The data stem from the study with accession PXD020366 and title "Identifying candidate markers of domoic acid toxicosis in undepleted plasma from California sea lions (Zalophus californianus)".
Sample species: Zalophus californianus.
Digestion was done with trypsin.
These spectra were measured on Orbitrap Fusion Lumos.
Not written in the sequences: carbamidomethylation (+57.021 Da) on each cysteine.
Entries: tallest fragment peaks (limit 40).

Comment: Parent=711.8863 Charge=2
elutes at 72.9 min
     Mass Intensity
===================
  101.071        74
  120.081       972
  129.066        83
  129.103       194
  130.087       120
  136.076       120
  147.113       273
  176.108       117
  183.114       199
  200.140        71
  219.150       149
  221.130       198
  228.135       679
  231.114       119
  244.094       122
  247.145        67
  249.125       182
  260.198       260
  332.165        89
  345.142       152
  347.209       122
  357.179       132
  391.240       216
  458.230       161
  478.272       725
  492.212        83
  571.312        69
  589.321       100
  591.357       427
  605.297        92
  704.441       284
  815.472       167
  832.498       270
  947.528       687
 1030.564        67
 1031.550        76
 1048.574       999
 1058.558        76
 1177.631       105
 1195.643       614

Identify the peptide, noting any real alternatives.
AGVFTDQLLSMLK
Estimated probability: 99%
Alternative assignments: none close

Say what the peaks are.
mz,ion
101.071,a2
120.081,imm F
129.066,b2
129.103,y1-H2O
130.087,y1-NH3
147.113,y1
200.140,a3
219.150,internal VF-CO
221.130,internal FT-CO
228.135,b3
231.114,internal FT-H2O
244.094,internal DQ
247.145,internal VF
249.125,internal FT
260.198,y2
332.165,internal LSM
345.142,internal TDQ
357.179,internal DQL
391.240,y3
458.230,internal TDQL
478.272,y4
492.212,internal FTDQ
589.321,y10-H2O++
591.357,y5
704.441,y6
815.472,y7-NH3
832.498,y7
947.528,y8
1030.564,y9-H2O
1031.550,y9-NH3
1048.574,y9
1177.631,y10-H2O
1195.643,y10

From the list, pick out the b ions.
b2 and b3.

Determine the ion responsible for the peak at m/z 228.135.
The ion observed at m/z 228.135 is b3. It represents the first 3 residues (AGV), charge 1+.

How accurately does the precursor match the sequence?
m/z (calc) = 711.8867; error = -0.6 ppm.